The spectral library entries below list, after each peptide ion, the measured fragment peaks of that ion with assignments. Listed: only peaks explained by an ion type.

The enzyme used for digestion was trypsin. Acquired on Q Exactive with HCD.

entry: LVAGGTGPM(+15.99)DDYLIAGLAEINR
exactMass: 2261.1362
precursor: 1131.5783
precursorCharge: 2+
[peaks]
175.119|180 y1; 185.165|93 a2; 213.160|110 b2; 242.150|51 internal-IAG; 289.162|213 y2; 402.246|191 y3;
481.279|73 b6-H2O; 499.291|58 b6; 531.290|258 y4; 538.299|89 b7-H2O; 602.325|404 y5; 715.411|114 y6;
772.431|597 y7; 843.469|999 y8; 853.922|141 y15++; 882.440|100 y16++; 915.418|53 b10; 932.955|91 y17++;
952.471|50 y18-H2O++; 956.553|474 y9; 961.468|82 y18++; 980.972|75 y19-H2O++; 989.977|83 y19++; 1016.496|101 y20-H2O++;
1025.499|194 y20++; 1030.447|53 b11; 1069.638|214 y10; 1099.580|52 prec-CH4SO++; 1122.569|115 prec-H2O++; 1175.505|56 b12-H2O;
1232.703|163 y11; 1288.591|80 b13-H2O; 1306.610|61 b13; 1347.725|130 y12; 1401.678|73 b14-H2O; 1419.679|56 b14;
1462.752|139 y13; 1642.845|96 y15-CH4SO; 1699.864|105 y16-CH4SO; 1706.847|198 y15; 1763.864|246 y16
//
Confidence: 0.90
Other candidates: LVAGGTGP(+15.99)MDDYLIAGLAEINR, 0.10

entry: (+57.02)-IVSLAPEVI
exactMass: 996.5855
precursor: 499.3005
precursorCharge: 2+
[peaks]
70.066|334 immonium P; 72.082|953 immonium V; 84.045|100 immonium E-H2O; 86.097|999 immonium L/I; 102.055|83 immonium E; 132.102|221 y1;
143.118|285 a1; 157.133|53 internal-LA-CO; 171.113|27 b1; 173.128|34 internal-SL-CO; 185.128|42 internal-LA; 199.108|61 internal-PE-CO;
201.123|62 internal-SL; 227.102|199 internal-PE; 231.170|143 y2; 242.186|180 a2; 270.181|175 b2; 298.138|32 internal-APE;
326.170|54 internal-PEV; 339.202|154 b3-H2O; 357.213|109 b3; 452.286|343 b4-H2O; 457.264|31 y4; 470.298|115 b4;
541.334|318 b5
//
Confidence: 0.85

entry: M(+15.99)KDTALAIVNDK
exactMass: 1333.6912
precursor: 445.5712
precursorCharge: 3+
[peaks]
129.102|374 y1-H2O; 130.086|159 y1-NH3; 147.112|344 y1; 262.139|292 y2; 294.670|105 y5++; 359.156|138 y3-NH3;
376.182|583 y3; 475.251|999 y4; 545.237|195 b5-H2O; 563.248|632 b5; 588.335|580 y5; 659.372|659 y6;
676.331|310 b6; 719.375|96 a7; 747.369|222 b7
//
Confidence: 0.99